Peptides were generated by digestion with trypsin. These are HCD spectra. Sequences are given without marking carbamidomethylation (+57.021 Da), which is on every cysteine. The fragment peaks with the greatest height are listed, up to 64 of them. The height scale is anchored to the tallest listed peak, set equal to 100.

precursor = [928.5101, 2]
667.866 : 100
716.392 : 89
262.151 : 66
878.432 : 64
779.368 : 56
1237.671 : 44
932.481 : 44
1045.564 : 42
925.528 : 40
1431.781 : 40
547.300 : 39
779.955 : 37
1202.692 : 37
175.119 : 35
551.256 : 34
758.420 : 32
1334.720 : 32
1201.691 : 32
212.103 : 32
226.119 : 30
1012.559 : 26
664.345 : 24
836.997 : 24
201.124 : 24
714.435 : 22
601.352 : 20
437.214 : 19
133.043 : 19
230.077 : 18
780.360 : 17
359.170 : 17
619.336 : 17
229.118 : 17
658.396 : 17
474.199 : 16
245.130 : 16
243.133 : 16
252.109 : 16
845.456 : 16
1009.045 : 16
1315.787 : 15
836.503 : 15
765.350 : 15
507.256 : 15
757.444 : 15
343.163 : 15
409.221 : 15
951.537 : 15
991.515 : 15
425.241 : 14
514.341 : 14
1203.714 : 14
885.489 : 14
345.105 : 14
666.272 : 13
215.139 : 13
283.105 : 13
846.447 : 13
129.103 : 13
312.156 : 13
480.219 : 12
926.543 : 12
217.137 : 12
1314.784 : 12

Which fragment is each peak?
175.12 y1; 547.30 y4; 757.44 y6; 925.53 y8; 1012.56 y9; 1237.67 y11; 1334.72 y12; 667.87 y12^2+; 1431.78 y13; 312.16 b3; 425.24 b4; 507.26 PPPQS internal

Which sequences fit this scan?
(pyro)-QSILPPPQSPAPIPFQR - 0.99

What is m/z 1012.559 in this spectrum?
Peak at m/z 1012.559, assigned y9: the last 9 residues (SPAPIPFQR), charge 1+.

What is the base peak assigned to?
m/z 667.866 represents y12^2+, namely the last 12 residues (PPQSPAPIPFQR), charge 2+.

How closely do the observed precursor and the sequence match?
Expected m/z 928.5069; deviation +3.5 ppm.

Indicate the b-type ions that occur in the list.
b3 and b4.